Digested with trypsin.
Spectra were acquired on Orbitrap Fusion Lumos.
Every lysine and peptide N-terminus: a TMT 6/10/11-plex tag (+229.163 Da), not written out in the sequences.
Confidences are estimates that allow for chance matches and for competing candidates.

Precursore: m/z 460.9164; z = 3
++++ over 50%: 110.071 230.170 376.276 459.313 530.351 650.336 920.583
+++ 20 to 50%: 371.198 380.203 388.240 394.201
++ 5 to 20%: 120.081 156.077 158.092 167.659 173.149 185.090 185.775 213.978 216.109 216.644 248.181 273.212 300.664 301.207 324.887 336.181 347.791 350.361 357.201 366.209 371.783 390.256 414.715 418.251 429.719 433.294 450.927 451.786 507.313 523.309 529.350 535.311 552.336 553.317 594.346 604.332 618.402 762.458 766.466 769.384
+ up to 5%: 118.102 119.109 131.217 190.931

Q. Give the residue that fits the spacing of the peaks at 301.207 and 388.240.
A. Measured gap 87.033 versus residue mass 87.032: a match to serine (S).

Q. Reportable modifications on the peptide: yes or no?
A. Yep: deamidation on N4 and oxidation on M7.

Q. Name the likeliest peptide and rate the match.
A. ASFN(deam)HAM(ox)K
Conf.: 99%
Next best: none

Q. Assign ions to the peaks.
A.
110.071 → immonium H
120.081 → immonium F
230.170 → intact tag
273.212 → a1
301.207 → b1
366.209 → y4^2+
376.276 → y1
388.240 → b2
394.201 → b5^2+
429.719 → b6^2+
459.313 → y2-64
507.313 → a3
523.309 → y2
530.351 → y3-64
535.311 → b3
594.346 → y3
650.336 → b4
769.384 → b5-18

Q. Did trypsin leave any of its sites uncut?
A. No missed cleavages.

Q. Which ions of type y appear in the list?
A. y1, y2, y3 and y4.

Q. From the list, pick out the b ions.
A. b1, b2, b3, b4, b5 and b6.

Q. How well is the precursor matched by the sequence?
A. 0.0 ppm, based on a calculated m/z of 460.9164.